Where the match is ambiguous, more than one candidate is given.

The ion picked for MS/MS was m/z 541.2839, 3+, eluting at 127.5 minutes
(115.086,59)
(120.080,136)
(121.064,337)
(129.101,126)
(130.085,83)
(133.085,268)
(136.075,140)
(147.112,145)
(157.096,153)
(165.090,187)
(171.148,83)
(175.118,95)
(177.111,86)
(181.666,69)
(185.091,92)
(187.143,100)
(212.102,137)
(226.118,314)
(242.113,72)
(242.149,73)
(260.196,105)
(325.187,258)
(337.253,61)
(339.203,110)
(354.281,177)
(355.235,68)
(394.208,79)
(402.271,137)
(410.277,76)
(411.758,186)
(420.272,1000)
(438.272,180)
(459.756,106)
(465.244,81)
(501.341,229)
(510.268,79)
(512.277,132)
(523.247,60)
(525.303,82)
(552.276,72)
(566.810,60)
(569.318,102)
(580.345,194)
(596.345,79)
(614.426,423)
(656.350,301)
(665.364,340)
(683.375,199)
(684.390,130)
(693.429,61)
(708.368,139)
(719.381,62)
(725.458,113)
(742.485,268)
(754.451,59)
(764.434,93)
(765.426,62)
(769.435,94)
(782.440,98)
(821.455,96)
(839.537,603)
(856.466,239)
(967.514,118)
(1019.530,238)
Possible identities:
  SPGFTLYSLSGHVTR [99%]
PTMs: none
Elemental formula: C73H112N20O22
Monoisotopic mass: 1620.8260 Da
Precursor mass error: +2.4 ppm
Matched intensity: 20%
Bonds covered: 10 of 14
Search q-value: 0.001
Protein match: NADH-quinone oxidoreductase subunit F (nuoF, P9WIV7)
Residues: 247-261
Species: Mycobacterium tuberculosis
Measured neutral mass: 1620.830 Da
Residues the ladder does not order: F4-T5, G11-T14
Marked peaks:
* 120.080 = imm F
* 136.075 = imm Y
* 157.096 = a2
* 175.118 = y1
* 185.091 = b2
* 242.113 = b3
* 510.268 = y9 2+
* 512.277 = y14 3+
* 566.810 = y10 2+
* 569.318 = y5
* 656.350 = y6
* 719.381 = y13 2+
* 769.435 = y7
* 856.466 = y8
* 1019.530 = y9

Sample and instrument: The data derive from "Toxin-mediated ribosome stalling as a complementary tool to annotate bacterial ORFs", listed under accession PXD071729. The sample was sourced from Mycobacterium tuberculosis H37Rv. Cleavage enzyme: trypsin. The instrument in this experiment was Orbitrap Eclipse.